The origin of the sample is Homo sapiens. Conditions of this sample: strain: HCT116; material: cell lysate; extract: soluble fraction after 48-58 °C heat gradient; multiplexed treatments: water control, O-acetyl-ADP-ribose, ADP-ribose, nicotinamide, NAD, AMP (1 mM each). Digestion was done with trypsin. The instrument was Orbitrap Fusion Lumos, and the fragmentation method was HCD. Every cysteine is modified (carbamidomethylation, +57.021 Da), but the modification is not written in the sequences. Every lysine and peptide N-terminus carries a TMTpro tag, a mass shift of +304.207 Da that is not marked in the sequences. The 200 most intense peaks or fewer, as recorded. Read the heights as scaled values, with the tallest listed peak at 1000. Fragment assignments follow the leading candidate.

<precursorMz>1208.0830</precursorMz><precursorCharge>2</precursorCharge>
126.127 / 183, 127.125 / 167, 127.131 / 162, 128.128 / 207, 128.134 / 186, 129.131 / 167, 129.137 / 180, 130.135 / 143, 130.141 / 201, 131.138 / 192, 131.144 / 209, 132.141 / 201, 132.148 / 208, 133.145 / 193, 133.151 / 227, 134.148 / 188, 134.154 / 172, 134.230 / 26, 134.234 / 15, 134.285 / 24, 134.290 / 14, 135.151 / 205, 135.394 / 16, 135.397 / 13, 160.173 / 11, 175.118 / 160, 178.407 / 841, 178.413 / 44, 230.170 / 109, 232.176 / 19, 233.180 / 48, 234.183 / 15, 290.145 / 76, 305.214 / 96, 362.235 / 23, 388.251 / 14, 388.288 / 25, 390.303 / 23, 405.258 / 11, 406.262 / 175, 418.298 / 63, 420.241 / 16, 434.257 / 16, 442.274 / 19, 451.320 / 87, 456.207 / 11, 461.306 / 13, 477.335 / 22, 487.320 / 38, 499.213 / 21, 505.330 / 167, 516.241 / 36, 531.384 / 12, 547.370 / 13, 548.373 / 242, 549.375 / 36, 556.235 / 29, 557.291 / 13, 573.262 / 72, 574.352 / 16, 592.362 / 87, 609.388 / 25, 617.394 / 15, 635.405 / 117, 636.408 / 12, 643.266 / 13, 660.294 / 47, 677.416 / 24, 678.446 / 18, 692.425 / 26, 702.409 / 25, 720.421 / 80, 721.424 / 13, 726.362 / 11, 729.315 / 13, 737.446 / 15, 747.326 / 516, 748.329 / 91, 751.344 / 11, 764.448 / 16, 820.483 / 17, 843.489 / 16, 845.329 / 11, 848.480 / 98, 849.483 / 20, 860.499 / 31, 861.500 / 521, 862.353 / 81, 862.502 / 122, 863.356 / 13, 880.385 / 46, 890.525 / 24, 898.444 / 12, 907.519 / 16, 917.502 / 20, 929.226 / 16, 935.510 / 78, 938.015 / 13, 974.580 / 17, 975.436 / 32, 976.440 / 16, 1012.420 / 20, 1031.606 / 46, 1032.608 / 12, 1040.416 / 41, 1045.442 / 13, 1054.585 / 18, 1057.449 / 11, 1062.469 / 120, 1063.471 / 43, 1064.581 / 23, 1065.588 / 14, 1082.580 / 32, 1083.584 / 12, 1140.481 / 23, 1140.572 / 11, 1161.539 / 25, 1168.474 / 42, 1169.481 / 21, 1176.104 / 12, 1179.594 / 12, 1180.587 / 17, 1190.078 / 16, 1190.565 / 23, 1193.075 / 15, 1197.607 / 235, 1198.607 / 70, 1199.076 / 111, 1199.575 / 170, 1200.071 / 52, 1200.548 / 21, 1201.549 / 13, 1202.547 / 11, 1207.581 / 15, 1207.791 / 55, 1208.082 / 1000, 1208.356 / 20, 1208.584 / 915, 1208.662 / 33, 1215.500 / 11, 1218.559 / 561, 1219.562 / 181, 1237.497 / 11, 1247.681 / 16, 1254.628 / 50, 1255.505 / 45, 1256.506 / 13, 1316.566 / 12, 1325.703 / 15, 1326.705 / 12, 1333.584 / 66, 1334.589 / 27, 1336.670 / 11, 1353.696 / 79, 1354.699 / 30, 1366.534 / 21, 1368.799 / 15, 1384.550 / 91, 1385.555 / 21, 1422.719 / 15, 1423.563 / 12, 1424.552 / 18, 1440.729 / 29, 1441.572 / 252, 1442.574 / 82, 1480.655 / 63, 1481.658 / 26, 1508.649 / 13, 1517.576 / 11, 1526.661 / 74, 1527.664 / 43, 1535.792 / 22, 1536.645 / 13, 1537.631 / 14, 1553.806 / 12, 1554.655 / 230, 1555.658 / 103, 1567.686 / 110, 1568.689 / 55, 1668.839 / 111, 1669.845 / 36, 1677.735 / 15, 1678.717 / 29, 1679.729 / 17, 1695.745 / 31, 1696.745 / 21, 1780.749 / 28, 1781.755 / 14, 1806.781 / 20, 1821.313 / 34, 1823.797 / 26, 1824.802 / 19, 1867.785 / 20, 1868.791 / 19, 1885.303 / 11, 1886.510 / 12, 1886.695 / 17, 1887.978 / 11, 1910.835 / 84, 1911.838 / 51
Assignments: 175.118 is y1+ +R | 290.145 is y2+ +D | 516.241 is y4+ +PE | 573.262 is y5+ +G | 660.294 is y6+ +S | 747.326 is y7+ +S | 862.353 is y8+ +D | 975.436 is y9+ +L | 1062.469 is y10+ +S | 1161.539 is y11+ +V | 1218.559 is y12+ +G | 1333.584 is y13+ +D | 1480.655 is y14+ +F | 1567.686 is y15+ +S | 1695.745 is y16+ +Q | 1823.797 is y17+ +Q | 1910.835 is y18+ +S | 406.262 is b1+ +T | 505.330 is b2+ +V | 592.362 is b3+ +S | 720.421 is b4+ +Q | 848.480 is b5+ +Q | 935.510 is b6+ +S | 1082.580 is b7+ +F | 1197.607 is b8+ +D | 1254.628 is b9+ +G | 1353.696 is b10+ +V | 1440.729 is b11+ +S | 1553.806 is b12+ +L | 1668.839 is b13+ +D | 499.213 is y4-NH3+ | 556.235 is y5-NH3+ | 643.266 is y6-NH3+ | 729.315 is y7-H2O+ | 845.329 is y8-NH3+ | 1045.442 is y10-NH3+ | 1200.548 is y12-H2O+ | 1316.566 is y13-NH3+ | 1677.735 is y16-H2O+ | 1678.717 is y16-NH3+ | 1806.781 is y17-NH3+ | 487.320 is b2-H2O+ | 574.352 is b3-H2O+ | 702.409 is b4-H2O+ | 917.502 is b6-H2O+ | 1179.594 is b8-H2O+ | 1180.587 is b8-NH3+ | 1336.670 is b10-NH3+ | 1422.719 is b11-H2O+ | 1535.792 is b12-H2O+ | 477.335 is a2+ | 692.425 is a4+ | 820.483 is a5+ | 907.519 is a6+ | 1054.585 is a7+ | 1325.703 is a10+ | 1199.076 is p-H2O++ | 1208.082 is p++ | 305.214 is intact tag | 126.127 is reporter | 127.125 is reporter | 127.131 is reporter | 128.128 is reporter | 128.134 is reporter | 129.131 is reporter | 129.137 is reporter | 130.135 is reporter | 130.141 is reporter | 131.138 is reporter | 131.144 is reporter | 132.141 is reporter | 132.148 is reporter | 133.145 is reporter | 133.151 is reporter | 134.148 is reporter | 134.154 is reporter | 135.151 is reporter | 721.424 is b4+ isotope | 748.329 is y7+ isotope | 849.483 is b5+ isotope | 863.356 is y8+ isotope | 976.440 is y9+ isotope | 1063.471 is y10+ isotope | 1083.584 is b7+ isotope | 1198.607 is b8+ isotope | 1199.575 is p-H2O++ isotope | 1200.071 is p-H2O++ 2nd isotope | 1201.549 is y12-H2O+ isotope | 1202.547 is y12-H2O+ 2nd isotope | 1208.584 is p++ isotope | 1219.562 is y12+ isotope | 1326.705 is a10+ isotope | 1334.589 is y13+ isotope | 1354.699 is b10+ isotope | 1481.658 is y14+ isotope | 1568.689 is y15+ isotope | 1669.845 is b13+ isotope | 1679.729 is y16-NH3+ isotope | 1696.745 is y16+ isotope | 1824.802 is y17+ isotope | 1911.838 is y18+ isotope
Suggested sequence: TVSQQSFDGVSLDSSGPEDR
Reliability: very strong
Mods: only the fixed ones
Error: -0.3 ppm
Source protein: Bridge-like lipid transfer protein family member 3A (BLTP3A, Q6BDS2)
Residues: 1101-1120
Species: Homo sapiens
Order taken from the database: P17-E18